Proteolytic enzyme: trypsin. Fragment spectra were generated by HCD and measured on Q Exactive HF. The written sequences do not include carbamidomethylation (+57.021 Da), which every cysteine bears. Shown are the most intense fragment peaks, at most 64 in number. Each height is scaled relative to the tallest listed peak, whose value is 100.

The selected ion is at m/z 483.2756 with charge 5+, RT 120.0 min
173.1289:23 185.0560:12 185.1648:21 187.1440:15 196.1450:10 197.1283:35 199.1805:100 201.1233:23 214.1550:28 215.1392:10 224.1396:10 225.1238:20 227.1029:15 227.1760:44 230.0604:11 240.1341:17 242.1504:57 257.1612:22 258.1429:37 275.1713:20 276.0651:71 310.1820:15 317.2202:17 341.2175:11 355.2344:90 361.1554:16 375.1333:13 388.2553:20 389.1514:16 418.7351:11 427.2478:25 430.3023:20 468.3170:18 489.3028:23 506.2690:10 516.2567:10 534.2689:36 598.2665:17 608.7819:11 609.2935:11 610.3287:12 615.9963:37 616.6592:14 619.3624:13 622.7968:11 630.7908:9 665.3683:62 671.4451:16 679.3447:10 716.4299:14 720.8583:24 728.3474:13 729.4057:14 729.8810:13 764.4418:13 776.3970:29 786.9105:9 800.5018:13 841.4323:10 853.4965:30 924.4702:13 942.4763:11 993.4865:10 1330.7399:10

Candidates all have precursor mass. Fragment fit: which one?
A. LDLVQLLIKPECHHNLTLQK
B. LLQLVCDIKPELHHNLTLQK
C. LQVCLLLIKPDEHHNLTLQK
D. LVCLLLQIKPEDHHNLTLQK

Answer: B

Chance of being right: 99%
Ions assigned: a2 (199.18), b2 (227.18), y2-H2O (257.16), y2-NH3 (258.14), y2 (275.17), int(QLV) (341.22), b3 (355.23), int(VCD) (375.13), y3 (388.26), int(CDI) (389.15), y7-NH3++ (418.74), y7++ (427.25), b4 (468.32), y4 (489.30), y15+++ (616.00), y11++ (665.37), y6 (716.43), int(PELHHN) (728.35), y7 (853.50)
Another precursor seems to contribute: FRETIELQIGLK, charge 3, m/z 482.95; its peaks: y3 (317.22), y4 (430.30), b4 (534.27), y6 (671.45), b6 (776.40)